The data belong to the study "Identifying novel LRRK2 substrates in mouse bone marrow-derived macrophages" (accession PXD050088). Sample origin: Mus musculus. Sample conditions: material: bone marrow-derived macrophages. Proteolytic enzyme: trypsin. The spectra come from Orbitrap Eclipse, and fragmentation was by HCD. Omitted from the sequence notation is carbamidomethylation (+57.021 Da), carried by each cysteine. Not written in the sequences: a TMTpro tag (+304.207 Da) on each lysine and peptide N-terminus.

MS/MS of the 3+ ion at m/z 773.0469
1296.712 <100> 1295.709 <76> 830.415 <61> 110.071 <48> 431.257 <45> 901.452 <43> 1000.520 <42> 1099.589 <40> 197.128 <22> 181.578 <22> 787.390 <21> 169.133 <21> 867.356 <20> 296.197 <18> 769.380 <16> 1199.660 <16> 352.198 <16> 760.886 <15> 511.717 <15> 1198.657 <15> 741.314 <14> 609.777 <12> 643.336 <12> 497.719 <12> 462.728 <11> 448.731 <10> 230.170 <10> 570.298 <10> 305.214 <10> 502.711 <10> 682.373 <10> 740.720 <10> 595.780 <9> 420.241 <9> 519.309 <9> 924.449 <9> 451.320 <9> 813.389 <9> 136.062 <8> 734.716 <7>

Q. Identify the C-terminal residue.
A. R = arginine.

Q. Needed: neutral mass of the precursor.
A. 2316.119 Da, i.e. (m/z − 1.00728) × 3.

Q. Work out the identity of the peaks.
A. y6+ at 570.298; y8+ at 830.415; y9+ at 901.452; y10+ at 1000.520; y11+ at 1099.589; y12+ at 1198.657; y13+ at 1295.709; b4+ at 741.314; b7++ at 511.717; b9++ at 609.777; y3-NH3+ at 352.198; y8-NH3+ at 813.389; b2-H3PO4+ at 431.257; b4-H3PO4+ at 643.336; b6-H3PO4+ at 787.390; b6-H2O+ at 867.356; b7-H3PO4+ at 924.449; b7-H3PO4++ at 462.728; b7-H2O++ at 502.711; int. PV-CO at 169.133; int. PV at 197.128; int. PVV at 296.197; imm H at 110.071; intact tag at 305.214; y12+ isotope at 1199.660; y13+ isotope at 1296.712

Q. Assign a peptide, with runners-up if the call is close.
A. GS(+79.97)PDGSHPVVVAPYSGGPPR (confidence 0.99)